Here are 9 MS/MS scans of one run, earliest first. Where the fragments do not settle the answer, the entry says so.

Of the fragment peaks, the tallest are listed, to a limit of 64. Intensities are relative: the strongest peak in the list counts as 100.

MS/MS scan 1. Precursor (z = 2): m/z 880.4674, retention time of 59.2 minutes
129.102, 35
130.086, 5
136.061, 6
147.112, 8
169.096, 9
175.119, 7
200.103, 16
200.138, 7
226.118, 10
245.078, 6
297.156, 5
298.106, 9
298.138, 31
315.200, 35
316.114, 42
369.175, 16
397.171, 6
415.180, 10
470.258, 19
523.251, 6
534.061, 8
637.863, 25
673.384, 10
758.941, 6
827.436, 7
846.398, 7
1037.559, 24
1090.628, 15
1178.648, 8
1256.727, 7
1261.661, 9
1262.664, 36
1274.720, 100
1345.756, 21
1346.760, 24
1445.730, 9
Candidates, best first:
1. EN(deam)AVAPSPVRAPAPSPAK (0.85)
Molecular formula: C77H126N22O25
Fragment assignments: y1 (147.112) | y3 (315.200) | y11 (1090.628) | y13 (1274.720) | y13++ (637.863) | y14 (1345.756) | y14++ (673.384) | b2 (245.078) | b3 (316.114) | b4 (415.180) | b13 (1261.661) | b15 (1445.730) | y1-H2O (129.102) | y1-NH3 (130.086) | y2-H2O (200.138) | y13-H2O (1256.727) | b3-H2O (298.106) | b4-H2O (397.171) | internal AP (169.096) | y14 isotope (1346.760)

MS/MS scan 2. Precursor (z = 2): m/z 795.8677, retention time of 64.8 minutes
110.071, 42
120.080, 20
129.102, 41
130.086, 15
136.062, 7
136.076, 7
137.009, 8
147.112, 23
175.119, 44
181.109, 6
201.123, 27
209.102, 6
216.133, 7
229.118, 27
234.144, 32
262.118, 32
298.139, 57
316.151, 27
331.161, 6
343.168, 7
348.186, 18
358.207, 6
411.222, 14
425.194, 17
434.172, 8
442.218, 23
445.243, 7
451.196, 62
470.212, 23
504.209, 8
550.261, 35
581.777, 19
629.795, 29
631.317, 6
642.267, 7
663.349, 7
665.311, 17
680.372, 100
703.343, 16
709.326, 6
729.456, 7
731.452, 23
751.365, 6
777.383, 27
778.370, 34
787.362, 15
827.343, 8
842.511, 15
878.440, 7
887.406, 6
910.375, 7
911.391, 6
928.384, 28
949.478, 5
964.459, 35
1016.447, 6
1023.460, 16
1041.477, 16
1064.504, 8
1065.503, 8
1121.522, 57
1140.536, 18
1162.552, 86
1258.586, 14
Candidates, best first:
1. FNAHGDANTIVCNSK (0.99)
Molecular formula: C66H103N21O23S
Fragment assignments: y1 (147.112) | y2 (234.144) | y3 (348.186) | y4 (451.196) | y5 (550.261) | y6 (663.349) | y8 (878.440) | y9 (949.478) | y10 (1064.504) | y11 (1121.522) | y12 (1258.586) | y12++ (629.795) | y13++ (665.311) | b2 (262.118) | b4 (470.212) | b6 (642.267) | b8 (827.343) | b9 (928.384) | b10 (1041.477) | b11 (1140.536) | y1-H2O (129.102) | y1-NH3 (130.086) | y2-H2O (216.133) | y3-NH3 (331.161) | y4-NH3 (434.172) | b9-H2O (910.375) | b10-H2O (1023.460) | a4 (442.218) | parent-NH3++ (787.362) | internal AH-CO (181.109) | internal AH (209.102) | Imm-H (110.071) | Imm-F (120.080) | y10 isotope (1065.503)

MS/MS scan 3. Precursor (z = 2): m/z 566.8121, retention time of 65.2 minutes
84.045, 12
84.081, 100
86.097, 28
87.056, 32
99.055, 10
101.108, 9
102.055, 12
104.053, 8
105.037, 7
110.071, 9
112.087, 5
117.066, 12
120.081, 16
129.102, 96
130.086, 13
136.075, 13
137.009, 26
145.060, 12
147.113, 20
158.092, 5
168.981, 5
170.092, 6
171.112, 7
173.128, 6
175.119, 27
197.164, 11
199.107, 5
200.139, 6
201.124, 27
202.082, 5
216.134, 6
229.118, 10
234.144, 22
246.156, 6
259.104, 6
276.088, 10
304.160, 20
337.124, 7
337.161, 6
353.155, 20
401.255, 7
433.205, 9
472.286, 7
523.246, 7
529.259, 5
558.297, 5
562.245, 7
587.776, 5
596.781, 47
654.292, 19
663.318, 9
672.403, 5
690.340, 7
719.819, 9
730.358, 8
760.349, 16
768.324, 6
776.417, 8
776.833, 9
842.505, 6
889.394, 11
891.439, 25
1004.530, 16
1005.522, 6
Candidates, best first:
1. KLDLSNVQ(deam)SK (0.65)
2. KLDLSN(deam)VQSK (0.35)
Too few site-determining ions to place the modification firmly.
Fragment assignments for the leading candidate: y1 (147.113) | y2 (234.144) | y6 (663.318) | y7 (776.417) | y8 (891.439) | y9 (1004.530) | y1-H2O (129.102) | y1-NH3 (130.086) | y2-H2O (216.134) | a1 (101.108) | parent-NH3++ (558.297) | Imm-K-NH3 (84.081) | Imm-L/I (86.097) | Imm-N (87.056)

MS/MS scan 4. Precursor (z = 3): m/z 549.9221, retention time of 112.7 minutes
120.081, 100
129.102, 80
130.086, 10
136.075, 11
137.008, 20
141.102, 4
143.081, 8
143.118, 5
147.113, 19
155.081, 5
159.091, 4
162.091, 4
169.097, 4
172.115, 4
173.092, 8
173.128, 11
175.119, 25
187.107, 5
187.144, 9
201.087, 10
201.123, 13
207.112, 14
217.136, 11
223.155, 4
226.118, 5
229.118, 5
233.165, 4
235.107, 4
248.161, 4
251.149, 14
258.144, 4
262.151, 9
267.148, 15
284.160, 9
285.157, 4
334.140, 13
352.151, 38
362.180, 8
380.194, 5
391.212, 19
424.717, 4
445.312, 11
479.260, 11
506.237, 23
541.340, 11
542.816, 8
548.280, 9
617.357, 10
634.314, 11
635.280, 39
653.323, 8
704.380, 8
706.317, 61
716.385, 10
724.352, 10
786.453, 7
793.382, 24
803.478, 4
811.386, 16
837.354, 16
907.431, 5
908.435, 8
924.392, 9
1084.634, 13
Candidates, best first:
1. HLEVSSASMAEDLCR (0.99)
Molecular formula: C66H110N20O25S2
Fragment assignments: y1 (175.119) | y3 (391.212) | y4 (506.237) | y5 (635.280) | y6 (706.317) | y7 (837.354) | y8 (924.392) | b2 (251.149) | b3 (380.194) | b4 (479.260) | b6 (653.323) | b7 (724.352) | b8 (811.386) | b3-H2O (362.180) | b5-H2O (548.280) | b8-H2O (793.382) | a2 (223.155)

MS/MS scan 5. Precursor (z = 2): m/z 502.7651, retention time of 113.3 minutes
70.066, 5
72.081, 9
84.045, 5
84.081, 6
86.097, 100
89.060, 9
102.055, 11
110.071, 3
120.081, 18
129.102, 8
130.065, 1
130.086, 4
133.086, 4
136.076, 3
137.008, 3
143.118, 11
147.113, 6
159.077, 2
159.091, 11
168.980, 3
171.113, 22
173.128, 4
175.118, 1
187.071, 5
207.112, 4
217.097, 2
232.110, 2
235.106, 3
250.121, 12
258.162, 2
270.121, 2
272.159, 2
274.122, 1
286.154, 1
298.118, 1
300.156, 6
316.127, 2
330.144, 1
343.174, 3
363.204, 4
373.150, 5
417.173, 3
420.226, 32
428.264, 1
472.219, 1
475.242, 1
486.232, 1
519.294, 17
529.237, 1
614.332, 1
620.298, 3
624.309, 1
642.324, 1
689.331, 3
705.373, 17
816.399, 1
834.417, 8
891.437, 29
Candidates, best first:
1. LGEWVGLCK (0.99)
Molecular formula: C46H73N11O12S
Fragment assignments: y1 (147.113) | y2 (250.121) | y3 (363.204) | y4 (420.226) | y5 (519.294) | y6 (705.373) | y7 (834.417) | y8 (891.437) | b2 (171.113) | b3 (300.156) | b4 (486.232) | b6 (642.324) | y1-H2O (129.102) | y1-NH3 (130.086) | y2-H2O (232.110) | y7-H2O (816.399) | b6-H2O (624.309) | a2 (143.118) | a3 (272.159) | a6 (614.332) | internal GE-CO (159.077) | internal GE (187.071) | internal WV-CO (258.162) | internal GLC (274.122) | internal WV (286.154) | internal EW-H2O (298.118) | internal EW (316.127) | internal WVG (343.174) | internal GEW (373.150) | internal GEWV (472.219) | Imm-V (72.081) | Imm-E-H2O (84.045) | Imm-K-NH3 (84.081) | Imm-L/I (86.097) | Imm-E (102.055) | Imm-W (159.091)

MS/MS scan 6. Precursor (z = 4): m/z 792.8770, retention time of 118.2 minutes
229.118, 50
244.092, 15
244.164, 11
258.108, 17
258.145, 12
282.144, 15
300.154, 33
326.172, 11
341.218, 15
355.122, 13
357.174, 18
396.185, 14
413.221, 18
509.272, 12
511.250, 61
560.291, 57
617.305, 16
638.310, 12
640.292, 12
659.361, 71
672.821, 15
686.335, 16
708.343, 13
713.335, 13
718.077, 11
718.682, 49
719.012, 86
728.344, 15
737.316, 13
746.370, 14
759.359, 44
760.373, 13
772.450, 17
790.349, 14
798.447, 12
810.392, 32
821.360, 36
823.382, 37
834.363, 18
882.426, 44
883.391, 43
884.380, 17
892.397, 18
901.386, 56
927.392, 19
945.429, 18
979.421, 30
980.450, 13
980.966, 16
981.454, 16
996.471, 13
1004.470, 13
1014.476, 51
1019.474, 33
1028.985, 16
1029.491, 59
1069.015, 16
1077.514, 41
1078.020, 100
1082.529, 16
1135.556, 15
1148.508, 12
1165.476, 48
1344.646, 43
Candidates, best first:
1. AGEATVEDQIPPSN(deam)LETAPVEHHQGFHEK (0.85)
Molecular formula: C137H206N38O49
Fragment assignments: y3 (413.221) | y4 (560.291) | y5 (617.305) | y7 (882.426) | y8 (1019.474) | y9 (1148.508) | y11 (1344.646) | y11++ (672.821) | y12++ (708.343) | y14++ (823.382) | y17++ (980.966) | y18++ (1029.491) | y19++ (1078.020) | y19+++ (719.012) | b3 (258.108) | b9 (901.386) | b10 (1014.476) | y2-H2O (258.145) | y3-NH3 (396.185) | y5-H2O++ (300.154) | y6-NH3 (728.344) | y19-H2O++ (1069.015) | b6-H2O (511.250) | b7-H2O (640.292) | b9-H2O (883.391) | b9-NH3 (884.380) | b10-H2O (996.471) | internal VE (229.118) | internal DQ (244.092) | internal PPS (282.144) | internal PVE (326.172) | internal DQI (357.174)

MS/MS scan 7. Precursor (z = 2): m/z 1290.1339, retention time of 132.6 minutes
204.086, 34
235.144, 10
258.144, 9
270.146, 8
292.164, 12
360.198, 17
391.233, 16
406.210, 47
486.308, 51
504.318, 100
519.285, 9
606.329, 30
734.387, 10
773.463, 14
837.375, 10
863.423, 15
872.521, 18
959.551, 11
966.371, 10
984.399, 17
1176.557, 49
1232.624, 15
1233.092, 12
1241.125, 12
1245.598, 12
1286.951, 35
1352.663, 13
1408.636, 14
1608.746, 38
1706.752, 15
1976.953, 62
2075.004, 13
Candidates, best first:
1. VYKLPTAVSLYS(ph)PTDEQSIMQK with an M+1 precursor (0.99)
Molecular formula: C112H181N26O39PS
Fragment assignments: y3 (406.210) | y5 (606.329) | y6 (734.387) | y7 (863.423) | y10 (1176.557) | y14 (1706.752) | b3 (391.233) | b4 (504.318) | b7 (773.463) | b8 (872.521) | b9 (959.551) | y2-NH3 (258.144) | y11-H3PO4 (1245.598) | y12-H3PO4 (1408.636) | y14-H3PO4 (1608.746) | y18-H3PO4 (1976.953) | b4-H2O (486.308) | a2 (235.144) | internal PTA (270.146) | internal YK (292.164)

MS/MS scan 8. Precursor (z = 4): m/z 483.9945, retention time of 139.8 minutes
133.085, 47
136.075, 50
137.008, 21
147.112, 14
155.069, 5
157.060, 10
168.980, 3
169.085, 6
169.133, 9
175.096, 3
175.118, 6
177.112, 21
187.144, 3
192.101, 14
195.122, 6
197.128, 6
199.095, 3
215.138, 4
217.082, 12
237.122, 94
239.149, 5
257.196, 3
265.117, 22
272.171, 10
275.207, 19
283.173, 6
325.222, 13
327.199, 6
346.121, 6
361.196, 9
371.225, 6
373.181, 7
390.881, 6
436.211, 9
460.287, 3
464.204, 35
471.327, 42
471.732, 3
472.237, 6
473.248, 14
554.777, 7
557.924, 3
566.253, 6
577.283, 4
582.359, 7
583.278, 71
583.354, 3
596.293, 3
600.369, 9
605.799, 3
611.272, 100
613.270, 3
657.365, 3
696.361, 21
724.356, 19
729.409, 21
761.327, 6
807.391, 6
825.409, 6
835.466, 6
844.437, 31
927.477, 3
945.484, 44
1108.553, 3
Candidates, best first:
1. RGFCFITYTDEEPVKK (0.99)
Molecular formula: C88H133N21O26S
Fragment assignments: y1 (147.112) | y2 (275.207) | y4 (471.327) | y5 (600.369) | y6 (729.409) | y7 (844.437) | y8 (945.484) | y8++ (473.248) | y9 (1108.553) | y9++ (554.777) | b3 (361.196) | b4 (464.204) | b5 (611.272) | b6 (724.356) | b7 (825.409) | y2-H2O (257.196) | y5-H2O (582.359) | y8-H2O (927.477) | b7-H2O (807.391) | a4 (436.211) | a5 (583.278) | a6 (696.361) | internal PV-CO (169.133) | internal IT-CO (187.144) | internal PV (197.128) | internal IT (215.138) | internal TD (217.082) | internal TY-CO (237.122) | internal TY (265.117) | internal PVK (325.222) | internal TDE (346.121) | Imm-Y (136.075)

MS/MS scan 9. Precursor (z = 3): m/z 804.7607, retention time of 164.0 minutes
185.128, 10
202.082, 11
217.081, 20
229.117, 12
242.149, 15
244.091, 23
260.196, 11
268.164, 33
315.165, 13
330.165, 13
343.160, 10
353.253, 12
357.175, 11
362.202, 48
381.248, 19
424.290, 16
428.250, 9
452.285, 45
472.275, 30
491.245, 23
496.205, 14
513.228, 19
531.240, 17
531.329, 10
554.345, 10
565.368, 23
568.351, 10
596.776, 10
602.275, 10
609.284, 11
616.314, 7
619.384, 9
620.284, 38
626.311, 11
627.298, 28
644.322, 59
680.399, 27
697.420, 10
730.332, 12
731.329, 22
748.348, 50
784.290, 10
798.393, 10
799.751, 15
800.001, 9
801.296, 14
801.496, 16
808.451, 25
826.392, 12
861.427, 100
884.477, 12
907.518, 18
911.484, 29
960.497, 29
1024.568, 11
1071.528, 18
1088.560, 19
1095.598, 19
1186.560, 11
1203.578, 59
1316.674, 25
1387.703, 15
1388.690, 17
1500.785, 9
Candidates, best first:
1. TDLSNIPGLLAIDQVLQEESQK with an M+1 precursor (0.99)
Molecular formula: C104H175N27O38; Protein match: WD repeat-containing protein 44 (WDR44, H9ZAC9)
Fragment assignments: y3 (362.202) | y4 (491.245) | y5 (620.284) | y6 (748.348) | y7 (861.427) | y8 (960.497) | y9 (1088.560) | y10 (1203.578) | y11 (1316.674) | y12 (1387.703) | y13 (1500.785) | y16++ (884.477) | b2 (217.081) | b3 (330.165) | b5 (531.240) | b6 (644.322) | b8 (798.393) | b9 (911.484) | b10 (1024.568) | b11 (1095.598) | y5-H2O (602.275) | y6-H2O (730.332) | y6-NH3 (731.329) | y9-NH3 (1071.528) | y10-NH3 (1186.560) | b5-H2O (513.228) | b6-H2O (626.311) | b6-NH3 (627.298) | internal LA (185.128) | internal SN (202.082) | internal DL (229.117) | internal LQ (242.149) | internal DQ (244.091) | internal IPG (268.164) | internal LSN (315.165) | internal DQV (343.160) | internal IDQ (357.175) | internal IPGL (381.248) | internal LSNI (428.250) | internal PGLLA (452.285) | internal PGLLAI (565.368)

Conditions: Species listed for the study: Macaca mulatta and Rattus norvegicus. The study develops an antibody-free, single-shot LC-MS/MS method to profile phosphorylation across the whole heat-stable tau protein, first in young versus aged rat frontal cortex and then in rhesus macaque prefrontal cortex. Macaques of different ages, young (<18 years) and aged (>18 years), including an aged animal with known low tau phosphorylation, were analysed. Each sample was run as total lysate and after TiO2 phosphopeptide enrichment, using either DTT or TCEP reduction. Sample details: material: dorsolateral prefrontal cortex; time: 25.3 years of age; age group: aged; extract: heat-stable fraction, total lysate (unenriched). Digest: trypsin. The measurements were made on Q Exactive.